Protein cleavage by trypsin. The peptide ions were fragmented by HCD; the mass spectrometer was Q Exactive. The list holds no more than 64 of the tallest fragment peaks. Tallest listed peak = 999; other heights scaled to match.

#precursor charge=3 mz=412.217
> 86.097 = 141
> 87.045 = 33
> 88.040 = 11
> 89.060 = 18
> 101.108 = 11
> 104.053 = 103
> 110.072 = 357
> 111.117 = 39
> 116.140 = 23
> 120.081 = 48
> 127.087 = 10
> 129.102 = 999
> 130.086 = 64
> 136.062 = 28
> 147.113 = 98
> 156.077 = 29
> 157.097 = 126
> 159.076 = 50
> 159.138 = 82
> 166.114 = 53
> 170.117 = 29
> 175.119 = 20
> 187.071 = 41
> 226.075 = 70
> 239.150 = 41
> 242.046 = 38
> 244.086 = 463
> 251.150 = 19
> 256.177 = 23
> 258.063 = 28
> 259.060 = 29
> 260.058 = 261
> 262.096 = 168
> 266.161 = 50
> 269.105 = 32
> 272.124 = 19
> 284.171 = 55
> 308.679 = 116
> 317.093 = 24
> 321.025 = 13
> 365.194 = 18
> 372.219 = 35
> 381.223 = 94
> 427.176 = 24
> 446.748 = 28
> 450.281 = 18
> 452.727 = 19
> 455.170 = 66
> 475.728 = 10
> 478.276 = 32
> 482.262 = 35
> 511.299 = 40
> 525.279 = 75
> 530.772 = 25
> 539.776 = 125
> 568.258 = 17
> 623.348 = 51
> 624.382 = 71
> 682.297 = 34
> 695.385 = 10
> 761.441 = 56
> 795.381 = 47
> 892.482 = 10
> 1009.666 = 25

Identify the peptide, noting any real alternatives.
{"GVDAMHINLHK": "99%"}

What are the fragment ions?
y1 at 147.11; y2 at 284.17; y4 at 511.30; y5 at 624.38; y6 at 761.44; y6²⁺ at 381.22; y7 at 892.48; y7²⁺ at 446.75; y8²⁺ at 482.26; y9²⁺ at 539.78; b2 at 157.10; b3 at 272.12; y1-NH3 at 130.09; y2-H2O at 266.16; y9-H2O²⁺ at 530.77; a2 at 129.10; internal DA-CO at 159.08; internal DA at 187.07; internal HI at 251.15; internal MH at 269.11; internal HIN at 365.19; internal DAMH at 455.17; internal HINL at 478.28; immonium L/I at 86.10; immonium D at 88.04; immonium K at 101.11; immonium M at 104.05; immonium H at 110.07

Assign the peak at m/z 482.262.
Ion: y8²⁺. m/z: 482.262. Corresponds to the last 8 residues (AMHINLHK), charge 2+.